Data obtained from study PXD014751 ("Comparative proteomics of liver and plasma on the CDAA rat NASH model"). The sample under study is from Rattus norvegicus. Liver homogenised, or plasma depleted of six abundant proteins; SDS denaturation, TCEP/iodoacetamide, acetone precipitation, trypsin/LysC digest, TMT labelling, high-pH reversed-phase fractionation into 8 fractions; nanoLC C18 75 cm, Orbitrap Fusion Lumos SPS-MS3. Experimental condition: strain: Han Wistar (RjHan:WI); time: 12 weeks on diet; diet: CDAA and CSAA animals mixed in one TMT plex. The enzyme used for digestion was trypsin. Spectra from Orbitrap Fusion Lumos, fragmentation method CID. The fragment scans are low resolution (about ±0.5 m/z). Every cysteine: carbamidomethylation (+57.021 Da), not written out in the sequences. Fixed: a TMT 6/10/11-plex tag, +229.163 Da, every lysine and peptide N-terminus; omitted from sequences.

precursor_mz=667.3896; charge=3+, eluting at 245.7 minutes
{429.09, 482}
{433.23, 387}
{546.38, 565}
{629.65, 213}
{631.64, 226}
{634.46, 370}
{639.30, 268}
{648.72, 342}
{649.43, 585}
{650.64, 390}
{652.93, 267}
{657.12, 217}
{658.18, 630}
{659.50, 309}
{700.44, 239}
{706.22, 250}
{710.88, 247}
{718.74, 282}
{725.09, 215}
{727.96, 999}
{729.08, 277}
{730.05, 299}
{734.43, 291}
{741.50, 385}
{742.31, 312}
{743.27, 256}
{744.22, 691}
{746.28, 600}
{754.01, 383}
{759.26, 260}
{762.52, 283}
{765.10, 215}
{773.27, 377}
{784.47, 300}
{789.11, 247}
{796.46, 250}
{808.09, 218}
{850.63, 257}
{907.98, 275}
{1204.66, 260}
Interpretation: SSDVLSCILHLLGK [90%]
Error: -3.6 ppm; Cleavages seen: 5 of 13; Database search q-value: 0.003; Species: Rattus norvegicus; Precursor neutral mass: 1999.147 Da; Stretches of unproven order: S1-D3, V4-L9, G13-K14
Annotated peaks: 433.23 y(2), 546.38 y(3), 659.50 y(4), 727.96 b(11)++, 741.50 y(11)++, 784.47 b(12)++, 796.46 y(5), 1204.66 b(9)